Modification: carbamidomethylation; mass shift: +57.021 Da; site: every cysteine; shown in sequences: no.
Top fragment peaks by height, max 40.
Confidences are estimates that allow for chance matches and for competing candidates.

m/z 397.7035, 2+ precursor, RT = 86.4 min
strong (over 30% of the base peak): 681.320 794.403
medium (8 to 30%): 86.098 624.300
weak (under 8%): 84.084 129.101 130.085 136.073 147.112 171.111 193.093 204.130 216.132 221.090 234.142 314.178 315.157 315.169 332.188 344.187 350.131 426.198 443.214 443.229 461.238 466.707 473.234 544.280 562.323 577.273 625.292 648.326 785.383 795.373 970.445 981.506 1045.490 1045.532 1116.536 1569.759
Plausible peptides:
  IGYEQGK | 99%
Modified residues: none
Molecular formula: C35H55N9O12
Calculated mass: 793.3970 Da
Precursor mass error: -5.7 ppm
Explained intensity: 76%
Backbone bonds with an ion: 5 of 6
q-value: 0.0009
Observed mass: 793.392 Da
Order not shown by the fragments: Q5-G6
Ions assigned: [(86.098, "imm L/I"), (129.101, "y1-H2O"), (130.085, "y1-NH3"), (136.073, "imm Y"), (147.112, "y1"), (171.111, "b2"), (221.090, "GY internal"), (315.169, "y3-NH3"), (332.188, "y3"), (350.131, "GYE internal"), (443.229, "y4-H2O"), (461.238, "y4"), (624.300, "y5"), (681.320, "y6"), (794.403, "precursor")]

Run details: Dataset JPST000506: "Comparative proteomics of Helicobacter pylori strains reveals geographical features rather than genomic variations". Conditions of this sample: organism: Helicobacter pylori. Digestion protease: trypsin.